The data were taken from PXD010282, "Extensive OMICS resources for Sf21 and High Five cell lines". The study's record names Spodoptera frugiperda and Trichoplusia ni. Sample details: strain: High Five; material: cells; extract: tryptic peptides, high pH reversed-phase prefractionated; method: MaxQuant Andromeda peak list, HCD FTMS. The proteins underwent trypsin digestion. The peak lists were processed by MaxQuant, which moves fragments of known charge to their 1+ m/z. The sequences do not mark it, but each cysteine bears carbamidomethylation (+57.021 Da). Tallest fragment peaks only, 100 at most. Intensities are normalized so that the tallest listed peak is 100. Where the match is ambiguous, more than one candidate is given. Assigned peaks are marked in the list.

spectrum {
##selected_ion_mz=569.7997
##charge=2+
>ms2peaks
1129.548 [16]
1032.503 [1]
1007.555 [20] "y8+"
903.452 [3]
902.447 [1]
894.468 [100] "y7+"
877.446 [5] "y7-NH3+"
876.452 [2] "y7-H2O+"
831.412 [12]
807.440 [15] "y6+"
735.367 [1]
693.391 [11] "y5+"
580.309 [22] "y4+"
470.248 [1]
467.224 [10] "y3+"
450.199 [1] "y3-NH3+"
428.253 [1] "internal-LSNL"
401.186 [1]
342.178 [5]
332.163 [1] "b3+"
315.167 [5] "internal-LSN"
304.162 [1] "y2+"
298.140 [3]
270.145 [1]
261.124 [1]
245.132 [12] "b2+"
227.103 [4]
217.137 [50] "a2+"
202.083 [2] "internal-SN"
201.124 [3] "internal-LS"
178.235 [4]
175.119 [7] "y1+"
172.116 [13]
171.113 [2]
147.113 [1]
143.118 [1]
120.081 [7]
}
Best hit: MLSNLLYER (prob. 0.99)
Modified residues: none
Calculated mass: 1137.5852 Da
Mass error: -0.3 ppm
Intensity explained: 77%
Bonds covered: 8 of 8
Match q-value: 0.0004
Precursor neutral mass: 1137.585 Da
Specificity: one end was not made by the enzyme